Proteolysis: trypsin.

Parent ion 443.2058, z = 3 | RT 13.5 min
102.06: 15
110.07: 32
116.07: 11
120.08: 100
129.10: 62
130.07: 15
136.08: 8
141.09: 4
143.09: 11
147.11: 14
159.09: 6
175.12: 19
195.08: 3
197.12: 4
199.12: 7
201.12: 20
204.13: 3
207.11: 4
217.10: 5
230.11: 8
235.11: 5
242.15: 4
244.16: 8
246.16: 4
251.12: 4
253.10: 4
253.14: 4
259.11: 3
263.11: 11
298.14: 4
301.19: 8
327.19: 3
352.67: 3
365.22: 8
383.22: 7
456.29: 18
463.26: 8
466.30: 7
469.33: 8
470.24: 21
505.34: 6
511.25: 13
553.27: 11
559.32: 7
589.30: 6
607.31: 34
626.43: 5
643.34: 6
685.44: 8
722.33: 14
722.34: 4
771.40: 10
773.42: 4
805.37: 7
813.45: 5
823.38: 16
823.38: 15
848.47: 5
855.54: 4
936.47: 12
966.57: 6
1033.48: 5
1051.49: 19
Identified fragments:
175.12	y1 +R
246.16	y2 +A
383.22	y3 +H
607.31	y5 +HS
722.33	y6 +D
823.38	y7 +T
936.47	y8 +L
1051.49	y9 +D
589.30	y5-18
352.67	y6-18^2+
805.37	y7-18
1033.48	y9-18
259.11	b2-18
102.06	a1
110.07	immonium H
120.08	immonium F
What it could be:
1) [Acetyl]-SFDLTDHSHAR 0.99
Formula: C56H82N18O20
Calculated monoisotopic mass: 1326.5953 Da
Share of listed intensity explained: 41%
Bonds covered: 8 of 10
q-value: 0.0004
Residues the ladder does not order: S1-F2, H7-S8